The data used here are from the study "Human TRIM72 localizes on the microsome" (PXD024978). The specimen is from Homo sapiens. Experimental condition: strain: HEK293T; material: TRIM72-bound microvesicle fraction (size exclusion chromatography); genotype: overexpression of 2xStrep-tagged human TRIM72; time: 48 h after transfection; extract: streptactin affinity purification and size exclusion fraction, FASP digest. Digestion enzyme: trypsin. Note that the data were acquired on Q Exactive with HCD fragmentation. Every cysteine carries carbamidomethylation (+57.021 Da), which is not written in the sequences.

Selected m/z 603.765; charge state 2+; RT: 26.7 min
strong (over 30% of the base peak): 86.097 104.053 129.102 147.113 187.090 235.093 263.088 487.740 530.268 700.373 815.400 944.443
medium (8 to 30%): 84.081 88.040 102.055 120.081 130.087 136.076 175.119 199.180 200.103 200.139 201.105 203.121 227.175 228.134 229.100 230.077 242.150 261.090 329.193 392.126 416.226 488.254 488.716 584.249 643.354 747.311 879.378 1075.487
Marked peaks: 175.119 y1 +R, 329.193 y3 +PG, 416.226 y4 +S, 530.268 y5 +N, 643.354 y6 +I, 700.373 y7 +G, 815.400 y8 +D, 944.443 y9 +E, 1075.487 y10 +M, 263.088 b2 +MM, 392.126 b3 +E, 235.093 a2, 200.139 int. IN-CO, 228.134 int. IN, 261.090 int. ME, 86.097 imm L/I, 88.040 imm D, 102.055 imm E, 104.053 imm M
Rank 1: MMEDGINSPGR
Conf.: secure
Could also be: none in contention
Modified residues: none | Chemical formula: C47H79N15O18S2 | Theoretical neutral mass: 1205.5169 Da | Bonds covered: 9 of 10 | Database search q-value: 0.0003 | Species: Homo sapiens | Order not fixed by the main ion series: P9-G10